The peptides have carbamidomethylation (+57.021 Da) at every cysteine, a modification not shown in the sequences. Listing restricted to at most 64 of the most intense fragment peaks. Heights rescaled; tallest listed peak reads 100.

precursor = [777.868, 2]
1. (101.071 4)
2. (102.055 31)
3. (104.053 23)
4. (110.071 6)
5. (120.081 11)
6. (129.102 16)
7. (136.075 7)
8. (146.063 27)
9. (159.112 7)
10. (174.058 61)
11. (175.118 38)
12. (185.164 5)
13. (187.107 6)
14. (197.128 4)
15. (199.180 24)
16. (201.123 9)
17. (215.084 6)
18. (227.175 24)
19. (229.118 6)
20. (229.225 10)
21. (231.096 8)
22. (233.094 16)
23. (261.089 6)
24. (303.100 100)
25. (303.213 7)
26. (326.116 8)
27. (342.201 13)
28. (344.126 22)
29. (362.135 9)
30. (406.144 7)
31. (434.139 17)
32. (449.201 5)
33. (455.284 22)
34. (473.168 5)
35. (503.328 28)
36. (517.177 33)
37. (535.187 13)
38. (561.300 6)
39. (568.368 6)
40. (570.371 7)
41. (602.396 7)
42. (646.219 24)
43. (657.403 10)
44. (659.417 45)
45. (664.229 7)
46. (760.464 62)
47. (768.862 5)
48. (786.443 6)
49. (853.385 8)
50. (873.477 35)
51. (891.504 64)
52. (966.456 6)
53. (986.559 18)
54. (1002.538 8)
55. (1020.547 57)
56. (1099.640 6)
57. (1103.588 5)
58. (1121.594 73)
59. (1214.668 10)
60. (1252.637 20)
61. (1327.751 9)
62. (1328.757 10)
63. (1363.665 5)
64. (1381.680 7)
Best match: [Acetyl]-MEMTEMTGVSLKR (0.99)
Molecular formula: C63H111N17O22S3; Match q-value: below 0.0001; Neutral mass: 1553.721 Da
Peak labels: 303.100 b2 | 1121.594 y10 | 891.504 y8 | 760.464 y7 | 174.058 b1 | 1020.547 y9 | 659.417 y6 | 175.118 y1 | 517.177 b4-H2O | 102.055 imm(E) | 503.328 y4 | 146.063 a1 | 646.219 b5-H2O | 104.053 imm(M) | 344.126 int EMT-H2O | 1252.637 y11 | 434.139 b3 | 233.094 int MT | 535.187 b4 | 362.135 int EMT | 201.123 int SL | 231.096 int TE | 1002.538 y9-H2O | 406.144 a3 | 1381.680 y12 | 602.396 y5 | 159.112 int VS-CO | 303.213 y2 | 664.229 b5 | 261.089 int EM | 187.107 int VS | 215.084 int MT-H2O | 561.300 y10²⁺ | 768.862 parent-H2O²⁺ | 1103.588 y10-H2O | 1363.665 y12-H2O

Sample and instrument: The sample derives from Homo sapiens. Recorded for this sample: strain: HEK293T; material: cells, streptavidin pull-down of biotinylated proteins; treatment: biotin; dose: 500 µM biotin; time: 3 h biotin labelling; medium: DMEM with 10% fetal bovine serum. The enzyme used for digestion was trypsin. MS instrument: LTQ Orbitrap Velos | fragmentation: HCD.